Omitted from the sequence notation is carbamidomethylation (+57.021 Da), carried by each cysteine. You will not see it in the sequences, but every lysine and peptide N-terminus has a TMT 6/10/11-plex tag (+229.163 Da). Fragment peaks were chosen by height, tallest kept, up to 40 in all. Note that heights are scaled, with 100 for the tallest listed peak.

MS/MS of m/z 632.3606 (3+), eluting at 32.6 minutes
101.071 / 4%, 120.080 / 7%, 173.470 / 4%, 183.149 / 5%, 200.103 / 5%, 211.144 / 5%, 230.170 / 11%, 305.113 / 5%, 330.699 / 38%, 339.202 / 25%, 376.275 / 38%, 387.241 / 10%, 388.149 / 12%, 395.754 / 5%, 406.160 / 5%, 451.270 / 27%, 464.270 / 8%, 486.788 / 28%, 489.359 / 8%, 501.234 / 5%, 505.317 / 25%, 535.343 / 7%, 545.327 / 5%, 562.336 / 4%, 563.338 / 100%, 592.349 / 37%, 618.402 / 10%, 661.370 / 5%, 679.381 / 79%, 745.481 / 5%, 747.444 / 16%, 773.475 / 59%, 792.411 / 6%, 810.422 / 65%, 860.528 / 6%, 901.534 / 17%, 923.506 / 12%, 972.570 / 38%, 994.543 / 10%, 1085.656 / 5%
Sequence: FSVPIQAIMSSEK
Match probability: 0.99
Next best: n/a
Mods: only the fixed ones; Molecular formula: C80[13C]8H145N17[15N]2O24S; Theoretical neutral mass: 1894.0640 Da; Intensity explained: 76%; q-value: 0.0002; Neutral mass: 1894.060 Da
Peak assignments:
101.071 / 4% (imm. Q), 120.080 / 7% (imm. F), 173.470 / 4% (?), 183.149 / 5% (internal PI-CO), 200.103 / 5% (internal QA), 211.144 / 5% (internal PI), 230.170 / 11% (intact tag), 305.113 / 5% (?), 330.699 / 38% (?), 339.202 / 25% (internal PIQ), 376.275 / 38% (y1), 387.241 / 10% (?), 388.149 / 12% (?), 395.754 / 5% (?), 406.160 / 5% (?), 451.270 / 27% (?), 464.270 / 8% (b2), 486.788 / 28% (?), 489.359 / 8% (?), 501.234 / 5% (?), 505.317 / 25% (y2), 535.343 / 7% (a3), 545.327 / 5% (b3-H2O), 562.336 / 4% (?), 563.338 / 100% (b3), 592.349 / 37% (y3), 618.402 / 10% (?), 661.370 / 5% (y4-H2O), 679.381 / 79% (y4), 745.481 / 5% (a5), 747.444 / 16% (?), 773.475 / 59% (b5), 792.411 / 6% (y5-H2O), 810.422 / 65% (y5), 860.528 / 6% (?), 901.534 / 17% (b6), 923.506 / 12% (y6), 972.570 / 38% (b7), 994.543 / 10% (y7), 1085.656 / 5% (b8)

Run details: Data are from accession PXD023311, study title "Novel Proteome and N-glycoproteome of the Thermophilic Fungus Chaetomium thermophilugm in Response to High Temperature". The sample under study is from Thermochaetoides thermophila. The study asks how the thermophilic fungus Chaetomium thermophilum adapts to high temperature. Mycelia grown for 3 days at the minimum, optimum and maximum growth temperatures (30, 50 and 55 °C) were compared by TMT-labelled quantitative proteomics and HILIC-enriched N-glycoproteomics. The proteins were cleaved with trypsin. The mass spectrometer used was Q Exactive Plus, with HCD as the fragmentation method.